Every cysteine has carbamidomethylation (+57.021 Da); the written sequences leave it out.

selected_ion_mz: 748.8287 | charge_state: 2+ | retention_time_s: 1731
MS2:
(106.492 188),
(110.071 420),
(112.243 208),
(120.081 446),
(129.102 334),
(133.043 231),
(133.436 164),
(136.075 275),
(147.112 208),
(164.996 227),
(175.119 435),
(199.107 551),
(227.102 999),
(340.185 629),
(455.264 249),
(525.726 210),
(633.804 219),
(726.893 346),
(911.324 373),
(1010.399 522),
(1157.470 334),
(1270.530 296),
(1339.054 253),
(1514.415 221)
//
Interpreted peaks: 175.119 [y1 +R]; 911.324 [y7]; 1010.399 [y8 +V]; 1157.470 [y9 +F]; 227.102 [b2 +PE]; 340.185 [b3 +L]; 199.107 [a2]; 120.081 [imm. F]; 133.043 [imm. C(cam)]
Candidates, best first:
  PELFVECTECGR - 90%
Chemical formula: C62H97N17O22S2
Monoisotopic mass: 1495.6436 Da
Precursor error: -0.5 ppm
Matched intensity: 54%
Protein: Histone acetyltransferase p300 (EP300, Q09472)
Location: 1241-1252
Species: Homo sapiens
Measured neutral mass: 1495.643 Da
Specificity: one end was not made by the enzyme

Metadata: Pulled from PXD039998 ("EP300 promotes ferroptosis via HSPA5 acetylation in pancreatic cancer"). This one is from Homo sapiens. Digested with trypsin. Data were collected with HCD fragmentation on Q Exactive.